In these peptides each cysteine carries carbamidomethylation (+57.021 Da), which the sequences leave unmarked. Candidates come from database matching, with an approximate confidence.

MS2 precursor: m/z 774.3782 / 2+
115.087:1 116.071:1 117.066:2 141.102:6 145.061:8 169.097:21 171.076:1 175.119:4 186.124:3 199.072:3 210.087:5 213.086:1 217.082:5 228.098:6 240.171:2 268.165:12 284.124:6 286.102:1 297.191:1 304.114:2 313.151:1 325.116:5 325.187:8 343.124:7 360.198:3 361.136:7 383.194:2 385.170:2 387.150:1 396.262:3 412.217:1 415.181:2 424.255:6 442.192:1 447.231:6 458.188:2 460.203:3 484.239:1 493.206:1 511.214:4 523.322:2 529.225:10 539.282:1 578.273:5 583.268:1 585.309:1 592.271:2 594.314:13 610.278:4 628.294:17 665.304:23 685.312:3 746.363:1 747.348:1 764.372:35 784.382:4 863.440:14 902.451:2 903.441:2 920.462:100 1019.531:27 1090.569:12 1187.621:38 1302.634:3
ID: GSTDPAVGVVSMSGGAR
Posterior probability: 0.99
Formula: C62H106N20O24S
Theoretical neutral mass: 1546.7410 Da
Matched intensity: 91%
Cleavages seen: 12 of 16
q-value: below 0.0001
From protein: Glutathionylspermidine synthase pre-ATP-grasp-like domain-containing protein (FRAAL4656, Q0RGT8)
Species: Frankia alni
Observed mass: 1546.742 Da
Peak annotations:
117.066  a2
141.102  int PA-CO
145.061  b2
169.097  int PA
175.119  y1
199.072  int TD-H2O
213.086  int DP
217.082  int TD
228.098  b3-H2O
268.165  int PAV
284.124  int DPA
286.102  int STD-H2O
304.114  int STD
325.187  int PAVG
343.124  b4-H2O
360.198  y4
361.136  b4
383.194  int DPAV
385.170  int TDPA
424.255  int PAVGV
447.231  y5
458.188  b5
511.214  b6-H2O
523.322  int PAVGVV
529.225  b6
578.273  y6
585.309  y13-H2O++
594.314  y13++
610.278  b7-H2O
628.294  b7
665.304  y7
685.312  b8
746.363  y8-H2O
747.348  y8-NH3
764.372  y8
784.382  b9
863.440  y9
902.451  y10-H2O
903.441  y10-NH3
920.462  y10
1019.531  y11
1090.569  y12
1187.621  y13

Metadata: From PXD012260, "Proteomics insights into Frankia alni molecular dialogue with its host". The specimen is from Frankia alni ACN14a. The sample: strain: ACN14a. Digestion: trypsin. Acquisition instrument: Q Exactive.